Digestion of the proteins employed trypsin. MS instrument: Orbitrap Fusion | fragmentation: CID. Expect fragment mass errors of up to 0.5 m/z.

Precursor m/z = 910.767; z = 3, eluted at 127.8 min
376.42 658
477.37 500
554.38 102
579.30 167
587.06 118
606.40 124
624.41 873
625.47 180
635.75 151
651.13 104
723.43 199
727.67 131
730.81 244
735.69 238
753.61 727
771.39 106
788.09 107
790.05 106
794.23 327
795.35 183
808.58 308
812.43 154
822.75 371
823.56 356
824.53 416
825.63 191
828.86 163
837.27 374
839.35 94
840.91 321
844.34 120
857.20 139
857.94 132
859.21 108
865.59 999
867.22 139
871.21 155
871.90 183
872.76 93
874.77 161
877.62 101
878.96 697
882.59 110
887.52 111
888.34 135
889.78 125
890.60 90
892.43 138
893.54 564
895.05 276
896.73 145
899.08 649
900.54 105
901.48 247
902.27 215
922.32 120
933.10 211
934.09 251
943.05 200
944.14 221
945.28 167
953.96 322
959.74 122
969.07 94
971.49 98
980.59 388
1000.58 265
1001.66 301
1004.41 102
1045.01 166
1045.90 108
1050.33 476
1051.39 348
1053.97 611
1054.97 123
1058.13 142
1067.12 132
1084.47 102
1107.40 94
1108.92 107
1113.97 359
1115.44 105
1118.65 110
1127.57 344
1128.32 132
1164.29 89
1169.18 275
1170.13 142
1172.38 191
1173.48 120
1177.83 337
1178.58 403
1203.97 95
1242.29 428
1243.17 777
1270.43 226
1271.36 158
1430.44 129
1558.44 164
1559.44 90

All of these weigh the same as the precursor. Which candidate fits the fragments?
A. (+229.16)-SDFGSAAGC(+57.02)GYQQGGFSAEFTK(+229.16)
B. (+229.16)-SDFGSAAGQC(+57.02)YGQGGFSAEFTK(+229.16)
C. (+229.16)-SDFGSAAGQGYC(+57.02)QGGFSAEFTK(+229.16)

C, i.e. (+229.16)-SDFGSAAGQGYC(+57.02)QGGFSAEFTK(+229.16). b and y ions with a match: 20 for A, 22 for B and 26 for C.

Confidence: 99%
Identified fragments:
376.42 → y1
477.37 → y2
579.30 → b3
587.06 → y9(2+)
606.40 → y3-H2O
624.41 → y3
625.47 → y3 iso1
635.75 → b11(2+)
651.13 → y10(2+)
723.43 → b5
730.81 → y11(2+)
753.61 → y4
808.58 → b14(2+)
812.43 → y12(2+)
824.53 → y5
825.63 → y5 iso1
837.27 → b15(2+)
840.91 → y13(2+)
865.59 → b7
922.32 → b8
953.96 → b17(2+)
969.07 → y16(2+)
980.59 → b18-H2O(2+)
1004.41 → y17(2+)
1053.97 → b19(2+)
1107.40 → b10
1118.65 → b20-H2O(2+)
1127.57 → b20(2+)
1169.18 → b21-H2O(2+)
1177.83 → b21(2+)